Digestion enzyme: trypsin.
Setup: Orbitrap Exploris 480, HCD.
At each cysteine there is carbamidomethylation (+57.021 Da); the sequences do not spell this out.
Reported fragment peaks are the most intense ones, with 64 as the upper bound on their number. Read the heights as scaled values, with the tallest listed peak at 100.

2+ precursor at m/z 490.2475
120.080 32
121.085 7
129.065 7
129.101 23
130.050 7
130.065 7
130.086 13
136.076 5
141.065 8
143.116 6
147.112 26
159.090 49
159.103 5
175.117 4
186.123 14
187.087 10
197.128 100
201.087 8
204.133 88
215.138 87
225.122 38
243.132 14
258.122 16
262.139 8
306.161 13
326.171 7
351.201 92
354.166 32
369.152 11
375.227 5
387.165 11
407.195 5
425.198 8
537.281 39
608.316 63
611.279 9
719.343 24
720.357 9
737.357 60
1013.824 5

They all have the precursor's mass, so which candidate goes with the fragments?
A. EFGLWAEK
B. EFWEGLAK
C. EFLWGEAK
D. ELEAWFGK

The peptide is ELEAWFGK (D).

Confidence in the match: almost certain
Peak assignments: {"Imm-F": 120.080, "Imm-F 13C": 121.085, "y1-H2O": 129.101, "y1-NH3": 130.086, "y1": 147.112, "Imm-W": 159.090, "y2-H2O": 186.123, "int EA": 201.087, "y2": 204.133, "a2": 215.138, "b2-H2O": 225.122, "b2": 243.132, "int AW": 258.122, "y3": 351.201, "b3-H2O": 354.166, "int EAW-H2O": 369.152, "int EAW": 387.165, "b4-H2O": 425.198, "y4": 537.281, "y5": 608.316, "b5-H2O": 611.279, "y6-H2O": 719.343, "y6": 737.357}